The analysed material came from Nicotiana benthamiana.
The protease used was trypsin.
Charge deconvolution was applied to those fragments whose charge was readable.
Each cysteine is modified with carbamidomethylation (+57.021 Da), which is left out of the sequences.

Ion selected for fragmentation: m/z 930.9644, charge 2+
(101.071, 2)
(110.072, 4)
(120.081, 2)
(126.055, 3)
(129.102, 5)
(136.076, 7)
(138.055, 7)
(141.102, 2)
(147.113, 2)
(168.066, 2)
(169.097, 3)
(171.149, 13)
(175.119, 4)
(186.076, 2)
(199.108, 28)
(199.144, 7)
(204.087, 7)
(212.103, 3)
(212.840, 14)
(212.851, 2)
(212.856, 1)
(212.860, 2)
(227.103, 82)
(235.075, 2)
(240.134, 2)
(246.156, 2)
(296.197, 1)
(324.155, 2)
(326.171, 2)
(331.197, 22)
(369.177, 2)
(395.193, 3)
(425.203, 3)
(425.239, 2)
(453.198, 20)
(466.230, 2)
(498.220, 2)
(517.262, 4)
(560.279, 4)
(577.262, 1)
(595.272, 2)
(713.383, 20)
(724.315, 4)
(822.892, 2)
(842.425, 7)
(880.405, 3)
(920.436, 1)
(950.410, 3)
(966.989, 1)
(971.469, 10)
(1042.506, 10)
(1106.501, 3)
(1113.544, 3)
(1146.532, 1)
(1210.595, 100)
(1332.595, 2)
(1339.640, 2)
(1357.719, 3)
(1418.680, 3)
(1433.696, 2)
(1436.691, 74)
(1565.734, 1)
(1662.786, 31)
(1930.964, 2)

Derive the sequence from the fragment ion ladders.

With m/z 930.9644 and charge 2+, the precursor has a neutral mass of 1859.914 Da.

From a start of water plus a proton (19.018), the y ions read from the C-terminal end:
y1 147.113: +128.095 = K
y3 331.197: +184.084 = a gap consistent with P + S
y(n) 517.262: +186.065 = a gap consistent with W, or A + D, or E + G
y(n) 713.383: +196.121 = a gap consistent with P + V
y(n) 842.425: +129.042 = E
y(n) 971.469: +129.044 = E
y(n) 1042.506: +71.037 = A
y(n) 1113.544: +71.038 = A
y(n) 1210.595: +97.051 = P
y(n) 1339.640: +129.045 = E
y(n) 1436.691: +97.051 = P
y(n) 1565.734: +129.043 = E
y(n) 1662.786: +97.052 = P
From the last y ion to the intact peptide (MH+): 198.14 = perhaps V + V

The b series is read from the N-terminus and starts from a proton (1.007):
b2 199.144: +198.137 = perhaps V + V
b3 296.197: +97.053 = P
b4 425.239: +129.042 = E

From these steps alone: <gap 198.137>PEPEPAAEE<gap 196.121><gap 186.065><gap 184.084>K.

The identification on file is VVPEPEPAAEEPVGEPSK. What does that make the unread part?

Gap 198.137 -> VV (198.137)
Gap 196.121 -> PV (196.121)
Gap 186.065 -> GE (186.064)
Gap 184.084 -> PS (184.085)
Whole peptide: calculated 1859.915 Da, measured 1859.914.

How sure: 99%
Fragment matches: 147.11 [y1+], 331.20 [y3+], 517.26 [y5+], 713.38 [y7+], 842.43 [y8+], 971.47 [y9+], 1042.51 [y10+], 1113.54 [y11+], 1210.60 [y12+], 1339.64 [y13+], 1436.69 [y14+], 1565.73 [y15+], 1662.79 [y16+], 199.14 [b2+], 296.20 [b3+], 425.24 [b4+], 129.10 [y1-H2O+], 1418.68 [y14-H2O+], 822.89 [y16-H2O++], 171.15 [a2+], 141.10 [internal-PA-CO], 169.10 [internal-PA], 199.11 [internal-PE-CO], 227.10 [internal-PE], 240.13 [internal-PAA], 324.16 [internal-PEP], 326.17 [internal-VPE], 369.18 [internal-EPAA], 395.19 [internal-PEPA], 453.20 [internal-PEPE], 466.23 [internal-PEPAA], 498.22 [internal-PAAEE], 595.27 [internal-PEPAAE]